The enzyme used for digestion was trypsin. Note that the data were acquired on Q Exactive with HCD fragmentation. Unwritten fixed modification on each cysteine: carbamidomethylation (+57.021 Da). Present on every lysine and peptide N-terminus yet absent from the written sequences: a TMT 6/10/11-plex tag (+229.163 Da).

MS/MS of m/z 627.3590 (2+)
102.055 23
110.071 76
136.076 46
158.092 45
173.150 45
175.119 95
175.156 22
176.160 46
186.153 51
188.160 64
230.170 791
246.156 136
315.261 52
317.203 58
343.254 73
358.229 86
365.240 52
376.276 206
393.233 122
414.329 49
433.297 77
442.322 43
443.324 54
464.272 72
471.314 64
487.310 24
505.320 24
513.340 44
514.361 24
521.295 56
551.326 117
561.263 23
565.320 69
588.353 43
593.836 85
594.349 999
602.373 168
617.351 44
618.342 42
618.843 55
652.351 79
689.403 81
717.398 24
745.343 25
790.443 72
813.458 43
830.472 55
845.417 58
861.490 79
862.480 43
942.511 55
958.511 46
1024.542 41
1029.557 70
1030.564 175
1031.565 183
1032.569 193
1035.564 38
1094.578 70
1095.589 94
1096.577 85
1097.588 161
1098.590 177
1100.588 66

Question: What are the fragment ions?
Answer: y1+ +K = 376.276; y2+ +E = 505.320; y3+ +P = 602.373; y4+ +S = 689.403; y6+ +AT = 861.490; b1+ +Y = 393.233; b2+ +A = 464.272; b3+ +T = 565.320; b4+ +S = 652.351; y2-H2O+ = 487.310; a1+ = 365.240; precursor-NH3++ = 618.843; E immonium = 102.055; Y immonium = 136.076; intact tag = 230.170

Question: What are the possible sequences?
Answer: YATSPEK
Certainty: 99%

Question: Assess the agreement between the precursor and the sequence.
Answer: Computed m/z 627.3607, giving -2.8 ppm error.

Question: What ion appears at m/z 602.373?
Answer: You are looking at y3+ at m/z 602.373, which corresponds to the last 3 residues (PEK), charge 1+.

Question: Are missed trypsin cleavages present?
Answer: Zero missed sites.

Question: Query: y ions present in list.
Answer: y1, y2, y3, y4 and y6.